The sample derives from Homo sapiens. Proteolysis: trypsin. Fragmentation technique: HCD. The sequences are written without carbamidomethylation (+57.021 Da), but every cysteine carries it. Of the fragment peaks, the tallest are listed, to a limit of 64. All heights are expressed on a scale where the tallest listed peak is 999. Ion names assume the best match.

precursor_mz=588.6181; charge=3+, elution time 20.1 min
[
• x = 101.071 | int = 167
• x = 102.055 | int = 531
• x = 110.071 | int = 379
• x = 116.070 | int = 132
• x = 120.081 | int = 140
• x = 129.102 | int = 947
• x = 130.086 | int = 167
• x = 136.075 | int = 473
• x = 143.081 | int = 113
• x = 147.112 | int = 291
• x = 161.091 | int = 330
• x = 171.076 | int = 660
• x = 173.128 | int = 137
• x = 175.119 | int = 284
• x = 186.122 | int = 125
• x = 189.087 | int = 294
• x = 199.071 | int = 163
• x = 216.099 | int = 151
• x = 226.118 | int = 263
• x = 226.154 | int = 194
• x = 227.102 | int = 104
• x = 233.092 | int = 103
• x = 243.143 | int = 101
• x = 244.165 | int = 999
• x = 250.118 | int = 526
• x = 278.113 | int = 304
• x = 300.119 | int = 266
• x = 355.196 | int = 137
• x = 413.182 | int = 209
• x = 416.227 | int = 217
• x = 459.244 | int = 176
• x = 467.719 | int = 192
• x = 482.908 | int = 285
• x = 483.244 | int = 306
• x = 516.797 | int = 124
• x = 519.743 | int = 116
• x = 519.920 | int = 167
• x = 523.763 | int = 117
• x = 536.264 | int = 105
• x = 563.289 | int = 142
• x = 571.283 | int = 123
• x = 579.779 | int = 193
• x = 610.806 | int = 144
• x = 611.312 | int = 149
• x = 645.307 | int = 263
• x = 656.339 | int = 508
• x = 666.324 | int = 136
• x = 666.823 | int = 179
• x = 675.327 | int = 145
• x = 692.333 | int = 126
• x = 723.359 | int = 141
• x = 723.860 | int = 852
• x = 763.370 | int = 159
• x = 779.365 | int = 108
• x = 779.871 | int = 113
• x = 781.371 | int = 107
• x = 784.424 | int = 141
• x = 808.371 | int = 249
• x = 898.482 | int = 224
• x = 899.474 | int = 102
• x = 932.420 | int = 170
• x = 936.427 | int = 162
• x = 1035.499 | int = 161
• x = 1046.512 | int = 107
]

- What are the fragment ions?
  y1 +R (175.119), y3 +HF (459.244), y5 +GE (645.307), y6 +Y (808.371), y7 +Q (936.427), y8 +V (1035.499), y10^2+ +GK (610.806), y11^2+ +Q[+0.9840] (675.327), y12^2+ +P (723.860), y12^3+ (482.908), b2 +TS (189.087), y11-18^2+ (666.324), y11-17^2+ (666.823), y13-18^2+ (779.365), y13-17^2+ (779.871), b2-18 (171.076), b3-18 (300.119), b11-18^2+ (579.779), a2 (161.091), Q immonium (101.071), E immonium (102.055), H immonium (110.071), F immonium (120.081), Y immonium (136.075), y12^3+ isotope (483.244), y10^2+ isotope (611.312)

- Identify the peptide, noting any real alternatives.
  TSEPQ[+0.9840]GKVQYGEHFR (99%)